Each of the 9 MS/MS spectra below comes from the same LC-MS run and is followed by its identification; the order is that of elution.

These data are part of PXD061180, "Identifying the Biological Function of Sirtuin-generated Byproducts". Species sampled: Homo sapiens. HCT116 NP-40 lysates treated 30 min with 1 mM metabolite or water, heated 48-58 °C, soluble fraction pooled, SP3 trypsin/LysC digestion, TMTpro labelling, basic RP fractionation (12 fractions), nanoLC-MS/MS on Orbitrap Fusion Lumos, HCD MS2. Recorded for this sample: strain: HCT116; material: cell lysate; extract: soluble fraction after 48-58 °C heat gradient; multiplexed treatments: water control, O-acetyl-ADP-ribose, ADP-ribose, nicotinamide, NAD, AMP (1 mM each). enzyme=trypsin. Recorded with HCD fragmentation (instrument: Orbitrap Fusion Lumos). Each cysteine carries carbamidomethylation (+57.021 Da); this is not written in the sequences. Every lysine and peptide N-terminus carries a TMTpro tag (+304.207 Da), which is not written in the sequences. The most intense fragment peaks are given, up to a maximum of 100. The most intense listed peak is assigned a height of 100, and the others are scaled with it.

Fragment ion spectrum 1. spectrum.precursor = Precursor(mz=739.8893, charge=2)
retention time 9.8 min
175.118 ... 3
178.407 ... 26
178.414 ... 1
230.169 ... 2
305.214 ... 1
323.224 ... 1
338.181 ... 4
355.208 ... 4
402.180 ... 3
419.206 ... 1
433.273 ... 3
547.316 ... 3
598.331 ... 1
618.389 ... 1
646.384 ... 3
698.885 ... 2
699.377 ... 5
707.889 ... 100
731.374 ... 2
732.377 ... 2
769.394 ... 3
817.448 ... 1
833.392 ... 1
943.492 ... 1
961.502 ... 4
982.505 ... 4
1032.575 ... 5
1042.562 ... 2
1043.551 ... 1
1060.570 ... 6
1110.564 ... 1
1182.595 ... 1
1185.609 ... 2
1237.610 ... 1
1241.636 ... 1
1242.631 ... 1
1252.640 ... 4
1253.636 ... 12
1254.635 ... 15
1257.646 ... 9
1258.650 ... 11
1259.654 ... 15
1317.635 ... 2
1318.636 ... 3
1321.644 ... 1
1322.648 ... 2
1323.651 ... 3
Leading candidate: QNVGNGSVPM[Oxidation]R, probability 90%
Ion assignments:
175.12: y1
305.21: cleaved tag
355.21: y3-CH4SO
402.18: y3-NH3
419.21: y3
433.27: b1
547.32: b2
598.33: y6-CH4SO
618.39: a3
646.38: b3
707.89: prec-CH4SO²⁺
731.37: prec-NH3²⁺
769.39: y8-CH4SO
817.45: b5
833.39: y8
943.49: b7-H2O
961.50: b7
982.51: y10-CH4SO
1032.58: a8
1042.56: b8-H2O
1043.55: b8-NH3
1060.57: b8

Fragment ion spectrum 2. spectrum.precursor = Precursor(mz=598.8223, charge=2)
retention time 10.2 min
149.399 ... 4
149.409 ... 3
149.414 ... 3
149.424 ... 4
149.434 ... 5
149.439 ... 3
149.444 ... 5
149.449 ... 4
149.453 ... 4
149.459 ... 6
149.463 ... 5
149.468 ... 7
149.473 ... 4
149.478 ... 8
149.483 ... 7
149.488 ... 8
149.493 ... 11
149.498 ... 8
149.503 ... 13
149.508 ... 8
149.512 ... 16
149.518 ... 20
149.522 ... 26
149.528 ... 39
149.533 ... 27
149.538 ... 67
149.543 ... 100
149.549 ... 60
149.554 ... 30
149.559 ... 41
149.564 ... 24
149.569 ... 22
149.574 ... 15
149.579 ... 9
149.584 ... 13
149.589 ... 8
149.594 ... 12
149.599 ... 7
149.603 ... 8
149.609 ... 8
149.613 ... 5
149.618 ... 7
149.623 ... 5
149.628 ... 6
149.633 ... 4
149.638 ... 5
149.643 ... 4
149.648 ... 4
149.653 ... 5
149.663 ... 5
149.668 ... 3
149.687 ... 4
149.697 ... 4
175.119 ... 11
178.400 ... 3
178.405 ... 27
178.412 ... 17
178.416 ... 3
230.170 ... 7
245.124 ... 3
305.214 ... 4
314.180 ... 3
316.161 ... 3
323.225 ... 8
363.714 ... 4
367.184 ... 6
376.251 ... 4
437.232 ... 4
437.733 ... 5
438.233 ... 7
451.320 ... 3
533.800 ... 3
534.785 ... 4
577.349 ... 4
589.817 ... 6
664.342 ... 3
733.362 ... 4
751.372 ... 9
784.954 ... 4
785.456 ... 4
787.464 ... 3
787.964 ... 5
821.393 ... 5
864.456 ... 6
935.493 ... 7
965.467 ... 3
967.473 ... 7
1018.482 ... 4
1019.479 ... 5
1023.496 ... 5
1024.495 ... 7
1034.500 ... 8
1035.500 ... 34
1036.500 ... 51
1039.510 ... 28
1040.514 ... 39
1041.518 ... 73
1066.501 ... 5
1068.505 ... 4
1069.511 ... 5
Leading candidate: ACQSLASR, probability 90%
Ion assignments:
175.12: y1
245.12: y2-NH3
305.21: cleaved tag
316.16: y3-NH3
376.25: b1
589.82: prec-H2O²⁺
664.34: b3
733.36: b4-H2O
751.37: b4
821.39: y7
864.46: b5
935.49: b6

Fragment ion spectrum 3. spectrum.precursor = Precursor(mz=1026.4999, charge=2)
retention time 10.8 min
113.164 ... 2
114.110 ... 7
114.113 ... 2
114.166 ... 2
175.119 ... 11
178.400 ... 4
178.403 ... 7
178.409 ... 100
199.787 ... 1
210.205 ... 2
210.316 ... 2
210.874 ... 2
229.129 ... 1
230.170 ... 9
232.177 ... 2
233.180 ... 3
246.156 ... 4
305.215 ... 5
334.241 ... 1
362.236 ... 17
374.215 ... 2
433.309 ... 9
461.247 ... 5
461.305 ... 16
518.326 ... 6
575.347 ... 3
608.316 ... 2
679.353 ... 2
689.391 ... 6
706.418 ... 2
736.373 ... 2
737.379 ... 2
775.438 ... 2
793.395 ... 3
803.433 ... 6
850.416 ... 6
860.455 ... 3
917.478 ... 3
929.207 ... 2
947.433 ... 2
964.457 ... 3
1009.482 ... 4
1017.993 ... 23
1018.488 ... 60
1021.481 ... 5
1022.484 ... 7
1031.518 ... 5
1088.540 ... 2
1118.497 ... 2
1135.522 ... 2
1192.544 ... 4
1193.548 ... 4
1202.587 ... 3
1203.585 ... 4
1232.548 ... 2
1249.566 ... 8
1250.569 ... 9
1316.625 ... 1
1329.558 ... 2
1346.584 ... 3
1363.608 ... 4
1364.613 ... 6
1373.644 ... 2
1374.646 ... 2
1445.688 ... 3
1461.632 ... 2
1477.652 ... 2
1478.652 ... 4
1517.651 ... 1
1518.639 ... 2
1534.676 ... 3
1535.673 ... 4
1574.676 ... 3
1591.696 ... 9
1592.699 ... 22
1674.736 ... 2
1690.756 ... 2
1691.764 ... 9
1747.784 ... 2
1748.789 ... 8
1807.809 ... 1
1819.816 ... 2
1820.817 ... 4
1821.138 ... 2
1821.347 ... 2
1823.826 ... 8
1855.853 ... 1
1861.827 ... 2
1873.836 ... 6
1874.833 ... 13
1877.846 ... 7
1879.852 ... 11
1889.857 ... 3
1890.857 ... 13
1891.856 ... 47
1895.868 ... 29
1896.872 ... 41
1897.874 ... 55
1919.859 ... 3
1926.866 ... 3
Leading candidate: GVGGNNGGNGNGGGAFSQAR, probability 99%
Ion assignments:
175.12: y1
229.13: y2-NH3
246.16: y2
305.22: cleaved tag
334.24: a1
362.24: b1
374.22: y3
433.31: a2
461.25: y4
461.31: b2
518.33: b3
575.35: b4
608.32: y5
679.35: y6
689.39: b5
736.37: y7
775.44: a6
793.40: y8
803.43: b6
850.42: y9
860.46: b7
917.48: b8
947.43: y10-NH3
964.46: y10
1017.99: prec-NH3²⁺
1021.48: y11
1031.52: b9
1088.54: b10
1118.50: y12-NH3
1135.52: y12
1192.54: y13
1193.55: y13 13C
1202.59: b11
1203.59: b11 13C
1232.55: y14-NH3
1249.57: y14
1250.57: y14 13C
1316.63: b13
1346.58: y15-NH3
1363.61: y15
1364.61: y15 13C
1373.64: b14
1374.65: b14 13C
1477.65: y16
1517.65: y17-NH3
1534.68: y17
1535.67: y17 13C
1574.68: y18-NH3
1591.70: y18
1690.76: y19

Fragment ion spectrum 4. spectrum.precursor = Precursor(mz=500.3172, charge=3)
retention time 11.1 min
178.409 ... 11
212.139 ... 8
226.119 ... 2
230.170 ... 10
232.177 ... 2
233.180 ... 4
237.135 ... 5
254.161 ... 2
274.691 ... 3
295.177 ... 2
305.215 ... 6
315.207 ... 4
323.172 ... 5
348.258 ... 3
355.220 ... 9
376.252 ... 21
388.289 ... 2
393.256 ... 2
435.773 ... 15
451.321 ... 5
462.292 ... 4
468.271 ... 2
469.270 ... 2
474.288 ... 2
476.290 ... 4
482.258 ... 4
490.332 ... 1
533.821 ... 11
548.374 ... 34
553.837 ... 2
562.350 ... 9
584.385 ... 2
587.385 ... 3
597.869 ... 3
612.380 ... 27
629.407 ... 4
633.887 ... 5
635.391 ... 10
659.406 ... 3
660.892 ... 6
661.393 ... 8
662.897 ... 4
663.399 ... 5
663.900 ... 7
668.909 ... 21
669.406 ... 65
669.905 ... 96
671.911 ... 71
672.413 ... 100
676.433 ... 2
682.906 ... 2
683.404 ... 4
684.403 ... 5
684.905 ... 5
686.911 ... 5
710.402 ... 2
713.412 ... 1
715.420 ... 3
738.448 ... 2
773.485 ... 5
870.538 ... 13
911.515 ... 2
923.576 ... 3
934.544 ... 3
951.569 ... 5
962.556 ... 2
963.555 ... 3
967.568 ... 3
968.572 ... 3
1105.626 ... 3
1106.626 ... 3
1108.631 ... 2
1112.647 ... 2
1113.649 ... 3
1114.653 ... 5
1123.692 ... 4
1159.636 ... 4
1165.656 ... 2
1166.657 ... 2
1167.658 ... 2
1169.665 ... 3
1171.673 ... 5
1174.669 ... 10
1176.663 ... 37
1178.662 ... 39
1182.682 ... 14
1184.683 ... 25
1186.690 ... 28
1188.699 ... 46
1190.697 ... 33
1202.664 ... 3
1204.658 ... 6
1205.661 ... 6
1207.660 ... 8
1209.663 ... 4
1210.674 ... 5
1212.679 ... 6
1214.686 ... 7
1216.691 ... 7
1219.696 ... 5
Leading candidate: APRPPQPK, probability 99%
Ion assignments:
274.69: y2²⁺
305.22: cleaved tag
315.21: b3²⁺
348.26: a1
355.22: b4-NH3²⁺
376.25: b1
435.77: y5²⁺
451.32: y1
476.29: b6²⁺
548.37: y2
553.84: y7-NH3²⁺
562.35: y7²⁺
612.38: b3-NH3
629.41: b3
659.41: y3-NH3
676.43: y3
773.49: y4
870.54: y5
923.58: a6
934.54: b6-NH3
951.57: b6
1123.69: y7

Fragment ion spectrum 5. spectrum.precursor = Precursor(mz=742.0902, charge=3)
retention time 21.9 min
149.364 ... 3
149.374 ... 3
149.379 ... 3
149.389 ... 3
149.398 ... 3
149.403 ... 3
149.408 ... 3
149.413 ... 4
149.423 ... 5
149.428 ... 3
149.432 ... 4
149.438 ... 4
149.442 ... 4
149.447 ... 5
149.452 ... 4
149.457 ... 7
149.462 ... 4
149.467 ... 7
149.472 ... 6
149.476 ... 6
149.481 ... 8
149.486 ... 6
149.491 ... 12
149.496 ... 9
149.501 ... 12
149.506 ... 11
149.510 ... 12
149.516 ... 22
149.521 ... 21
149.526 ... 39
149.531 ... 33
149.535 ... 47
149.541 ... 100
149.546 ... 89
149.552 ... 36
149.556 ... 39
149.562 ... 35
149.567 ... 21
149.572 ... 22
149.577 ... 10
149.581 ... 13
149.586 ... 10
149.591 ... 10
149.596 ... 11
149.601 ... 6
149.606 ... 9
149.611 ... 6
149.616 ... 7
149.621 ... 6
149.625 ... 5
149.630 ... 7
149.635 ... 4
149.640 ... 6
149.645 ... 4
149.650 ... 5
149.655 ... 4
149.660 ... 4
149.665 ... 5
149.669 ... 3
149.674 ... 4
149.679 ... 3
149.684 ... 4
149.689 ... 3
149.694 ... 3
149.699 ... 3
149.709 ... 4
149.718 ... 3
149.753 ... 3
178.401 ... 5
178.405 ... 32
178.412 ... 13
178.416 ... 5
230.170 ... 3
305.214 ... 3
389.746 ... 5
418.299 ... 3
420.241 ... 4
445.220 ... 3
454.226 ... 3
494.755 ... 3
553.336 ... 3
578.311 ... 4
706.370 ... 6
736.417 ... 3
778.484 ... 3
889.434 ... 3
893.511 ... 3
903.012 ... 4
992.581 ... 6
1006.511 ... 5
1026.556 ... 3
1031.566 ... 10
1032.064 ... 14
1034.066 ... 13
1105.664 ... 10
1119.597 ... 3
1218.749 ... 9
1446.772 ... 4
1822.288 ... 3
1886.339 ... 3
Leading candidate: DSAQNSVIIVDKNGR, probability 90%
Ion assignments:
305.21: cleaved tag
389.75: y4²⁺
420.24: b1
553.34: y7²⁺
578.31: b3
706.37: b4
736.42: prec-NH3³⁺
778.48: y4
889.43: b6-H2O
893.51: y5
903.01: y14²⁺
992.58: y6
1006.51: b7
1105.66: y7
1119.60: b8
1218.75: y8
1446.77: b11

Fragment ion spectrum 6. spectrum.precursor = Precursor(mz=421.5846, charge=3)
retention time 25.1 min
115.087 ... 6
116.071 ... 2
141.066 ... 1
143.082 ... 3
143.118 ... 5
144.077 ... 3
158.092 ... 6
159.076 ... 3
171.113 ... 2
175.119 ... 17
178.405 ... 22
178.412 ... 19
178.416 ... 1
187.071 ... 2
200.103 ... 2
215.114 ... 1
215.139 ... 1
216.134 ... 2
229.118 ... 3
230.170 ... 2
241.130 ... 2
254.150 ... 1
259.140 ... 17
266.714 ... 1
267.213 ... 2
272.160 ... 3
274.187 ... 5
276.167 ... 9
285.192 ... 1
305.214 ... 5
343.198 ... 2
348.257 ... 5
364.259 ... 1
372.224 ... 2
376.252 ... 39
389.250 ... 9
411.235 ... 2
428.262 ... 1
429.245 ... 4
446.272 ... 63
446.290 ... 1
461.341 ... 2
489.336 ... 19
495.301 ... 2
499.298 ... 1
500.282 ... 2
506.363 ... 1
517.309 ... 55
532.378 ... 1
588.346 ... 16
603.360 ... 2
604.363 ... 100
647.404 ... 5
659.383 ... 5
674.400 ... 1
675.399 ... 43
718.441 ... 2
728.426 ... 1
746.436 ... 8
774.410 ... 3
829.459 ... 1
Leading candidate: ALDAAAGITR, probability 99%
Ion assignments:
115.09: int AA-CO
143.08: int AA
143.12: int GI-CO
158.09: y1-NH3
159.08: int DA-CO
171.11: int GI
175.12: y1
187.07: int DA
200.10: int AAG
215.14: int IT
229.12: int LD
254.15: int GIT-H2O
259.14: y2-NH3
272.16: int GIT
276.17: y2
305.21: cleaved tag
343.20: int AGIT
348.26: a1
372.22: y3-NH3
376.25: b1
389.25: y3
428.26: y4-H2O
429.25: y4-NH3
446.27: y4
461.34: a2
489.34: b2
499.30: y5-H2O
500.28: y5-NH3
517.31: y5
588.35: y6
604.36: b3
647.40: a4
659.38: y7
675.40: b4
718.44: a5
728.43: b5-H2O
746.44: b5
774.41: y8

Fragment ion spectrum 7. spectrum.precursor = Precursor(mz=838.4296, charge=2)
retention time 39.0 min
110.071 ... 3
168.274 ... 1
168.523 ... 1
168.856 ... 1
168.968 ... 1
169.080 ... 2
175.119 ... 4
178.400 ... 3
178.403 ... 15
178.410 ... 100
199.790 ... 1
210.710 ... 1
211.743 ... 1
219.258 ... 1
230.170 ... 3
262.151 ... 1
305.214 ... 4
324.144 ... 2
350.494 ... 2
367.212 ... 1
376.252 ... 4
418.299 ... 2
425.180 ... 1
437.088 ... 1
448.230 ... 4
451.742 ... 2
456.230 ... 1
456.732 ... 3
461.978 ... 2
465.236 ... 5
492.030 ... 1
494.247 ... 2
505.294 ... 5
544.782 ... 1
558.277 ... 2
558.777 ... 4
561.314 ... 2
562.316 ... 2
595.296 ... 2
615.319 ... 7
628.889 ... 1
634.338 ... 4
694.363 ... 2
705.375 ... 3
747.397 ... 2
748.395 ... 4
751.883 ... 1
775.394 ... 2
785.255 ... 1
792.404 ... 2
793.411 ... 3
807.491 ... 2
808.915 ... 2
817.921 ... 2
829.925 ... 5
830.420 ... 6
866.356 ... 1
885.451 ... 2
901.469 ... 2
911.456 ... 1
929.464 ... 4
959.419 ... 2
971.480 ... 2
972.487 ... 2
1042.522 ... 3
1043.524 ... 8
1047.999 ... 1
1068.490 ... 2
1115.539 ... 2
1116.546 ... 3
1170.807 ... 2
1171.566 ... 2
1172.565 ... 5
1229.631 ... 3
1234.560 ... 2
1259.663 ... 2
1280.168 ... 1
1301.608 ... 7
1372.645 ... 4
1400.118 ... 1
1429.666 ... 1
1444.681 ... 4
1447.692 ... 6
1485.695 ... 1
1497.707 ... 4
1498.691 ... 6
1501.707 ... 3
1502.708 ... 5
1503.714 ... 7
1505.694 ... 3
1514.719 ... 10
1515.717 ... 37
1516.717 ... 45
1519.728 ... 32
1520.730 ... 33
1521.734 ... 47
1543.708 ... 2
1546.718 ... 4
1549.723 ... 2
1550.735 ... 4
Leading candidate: AEEASHWLWSR, probability 90%
Ion assignments:
110.07: imm(H)
175.12: y1
262.15: y2
305.21: cleaved tag
376.25: b1
448.23: y3
456.23: b6-H2O²⁺
465.24: b6²⁺
505.29: b2
558.28: b7²⁺
561.31: y4
634.34: b3
705.38: b4
747.40: y5
792.40: b5
901.47: a6
911.46: b6-H2O
929.46: b6
971.48: y7
1042.52: y8
1115.54: b7
1171.57: y9

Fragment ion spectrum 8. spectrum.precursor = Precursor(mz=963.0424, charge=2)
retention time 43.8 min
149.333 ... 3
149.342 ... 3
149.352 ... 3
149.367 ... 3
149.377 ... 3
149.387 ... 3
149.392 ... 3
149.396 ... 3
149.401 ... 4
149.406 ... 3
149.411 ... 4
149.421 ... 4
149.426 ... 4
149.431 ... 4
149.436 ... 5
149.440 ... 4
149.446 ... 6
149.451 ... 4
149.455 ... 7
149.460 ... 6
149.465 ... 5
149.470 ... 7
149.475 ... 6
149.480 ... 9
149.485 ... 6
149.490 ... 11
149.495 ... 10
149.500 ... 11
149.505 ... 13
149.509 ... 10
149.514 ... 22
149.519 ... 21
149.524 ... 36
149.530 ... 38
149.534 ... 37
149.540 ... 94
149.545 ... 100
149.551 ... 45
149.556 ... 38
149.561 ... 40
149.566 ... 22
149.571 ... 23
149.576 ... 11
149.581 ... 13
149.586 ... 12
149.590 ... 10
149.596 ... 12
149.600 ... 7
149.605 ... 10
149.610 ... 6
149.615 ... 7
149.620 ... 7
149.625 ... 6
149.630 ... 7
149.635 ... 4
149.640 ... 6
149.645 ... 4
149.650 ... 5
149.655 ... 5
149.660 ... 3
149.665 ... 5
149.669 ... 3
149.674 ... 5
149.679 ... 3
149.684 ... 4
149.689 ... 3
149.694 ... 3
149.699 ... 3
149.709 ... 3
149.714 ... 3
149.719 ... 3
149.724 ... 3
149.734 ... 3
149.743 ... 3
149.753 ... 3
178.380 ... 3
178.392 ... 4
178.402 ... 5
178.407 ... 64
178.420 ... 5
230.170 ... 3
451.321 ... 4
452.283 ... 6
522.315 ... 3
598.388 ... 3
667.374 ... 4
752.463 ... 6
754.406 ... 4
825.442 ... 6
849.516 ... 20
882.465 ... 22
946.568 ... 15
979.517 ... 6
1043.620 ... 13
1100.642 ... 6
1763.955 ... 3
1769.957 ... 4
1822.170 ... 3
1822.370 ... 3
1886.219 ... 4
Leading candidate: FTNSAGPPPPGFK, probability 90%
Ion assignments:
451.32: y1
452.28: b1
522.32: y7²⁺
598.39: y2
667.37: b3
752.46: y4
754.41: b4
825.44: b5
849.52: y5
882.47: b6
946.57: y6
979.52: b7
1043.62: y7
1100.64: y8

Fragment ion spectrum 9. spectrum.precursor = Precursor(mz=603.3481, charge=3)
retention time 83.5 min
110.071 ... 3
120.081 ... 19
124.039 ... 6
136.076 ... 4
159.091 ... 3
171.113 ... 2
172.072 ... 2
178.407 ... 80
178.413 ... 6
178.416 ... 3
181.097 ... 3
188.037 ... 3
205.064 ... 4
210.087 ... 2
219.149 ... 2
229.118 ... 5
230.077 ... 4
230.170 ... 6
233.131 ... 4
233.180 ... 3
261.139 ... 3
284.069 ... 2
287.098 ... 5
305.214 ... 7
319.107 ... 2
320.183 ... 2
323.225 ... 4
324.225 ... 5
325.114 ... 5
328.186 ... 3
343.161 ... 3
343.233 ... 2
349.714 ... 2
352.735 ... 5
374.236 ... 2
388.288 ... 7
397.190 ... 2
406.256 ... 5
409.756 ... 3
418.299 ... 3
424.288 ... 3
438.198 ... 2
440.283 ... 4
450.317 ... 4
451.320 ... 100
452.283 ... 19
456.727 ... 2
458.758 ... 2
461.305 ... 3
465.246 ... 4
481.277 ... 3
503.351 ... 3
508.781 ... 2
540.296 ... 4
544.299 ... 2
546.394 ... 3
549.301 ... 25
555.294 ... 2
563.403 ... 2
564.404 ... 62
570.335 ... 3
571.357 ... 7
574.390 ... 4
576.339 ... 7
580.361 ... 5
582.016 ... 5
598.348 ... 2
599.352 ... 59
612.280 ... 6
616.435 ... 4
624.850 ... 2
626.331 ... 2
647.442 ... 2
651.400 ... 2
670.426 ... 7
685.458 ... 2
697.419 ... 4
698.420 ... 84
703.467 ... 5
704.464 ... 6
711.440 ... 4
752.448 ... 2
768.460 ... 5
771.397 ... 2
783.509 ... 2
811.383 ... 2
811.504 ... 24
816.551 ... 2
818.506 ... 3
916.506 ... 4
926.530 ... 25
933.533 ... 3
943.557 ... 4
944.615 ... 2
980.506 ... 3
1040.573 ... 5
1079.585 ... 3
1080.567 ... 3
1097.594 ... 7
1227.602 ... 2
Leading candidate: FFVLDNGM[Oxidation]LK, probability 99%
Ion assignments:
120.08: imm(F)
172.07: int NG
205.06: int GM[Oxidation]
229.12: int LD
230.08: int DN
287.10: int DNG
305.21: cleaved tag
319.11: int NGM[Oxidation]
328.19: int VLD
343.16: int LDN
424.29: a1
451.32: y1
452.28: b1
546.39: y2-H2O
564.40: y2
571.36: a2
582.02: prec-CH4SO³⁺
599.35: b2
647.44: y3-CH4SO
670.43: a3
698.42: b3
704.46: y4-CH4SO
711.44: y3
768.46: y4
783.51: a4
811.50: b4
818.51: y5-CH4SO
926.53: b5
933.53: y6-CH4SO
980.51: y6-NH3
1040.57: b6
1079.59: b7-H2O
1080.57: b7-NH3
1097.59: b7
1227.60: b8-NH3